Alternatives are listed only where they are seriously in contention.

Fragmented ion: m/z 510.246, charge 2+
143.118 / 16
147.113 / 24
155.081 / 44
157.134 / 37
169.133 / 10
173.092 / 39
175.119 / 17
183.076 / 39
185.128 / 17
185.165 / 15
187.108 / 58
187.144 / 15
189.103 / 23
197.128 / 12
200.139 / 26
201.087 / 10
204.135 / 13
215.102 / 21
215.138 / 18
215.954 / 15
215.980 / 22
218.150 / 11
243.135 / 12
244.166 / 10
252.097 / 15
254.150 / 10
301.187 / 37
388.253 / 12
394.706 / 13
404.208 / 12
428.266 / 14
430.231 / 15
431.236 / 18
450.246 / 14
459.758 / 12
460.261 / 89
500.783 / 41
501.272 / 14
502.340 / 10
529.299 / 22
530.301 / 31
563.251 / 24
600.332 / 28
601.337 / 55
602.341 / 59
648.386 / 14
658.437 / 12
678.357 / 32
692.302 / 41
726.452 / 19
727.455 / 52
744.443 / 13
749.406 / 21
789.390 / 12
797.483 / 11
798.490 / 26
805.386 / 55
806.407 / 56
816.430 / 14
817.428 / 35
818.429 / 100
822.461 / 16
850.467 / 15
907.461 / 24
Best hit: DVLEQMER (prob. 0.90)
Modifications: none; Calculated monoisotopic mass: 1018.4753 Da; Intensity explained: 12%; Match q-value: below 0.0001; Protein's organism: Bos taurus
Assigned peaks: 175.119 [y1+], 187.108 [a2+], 215.102 [b2+], 692.302 [y5+], 805.386 [y6+]

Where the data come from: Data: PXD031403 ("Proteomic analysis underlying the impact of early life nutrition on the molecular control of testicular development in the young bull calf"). The sample material stems from Bos taurus. The sample: material: testes parenchyma. Digestion protease: trypsin. Precursors were fragmented using HCD; instrument: Q Exactive.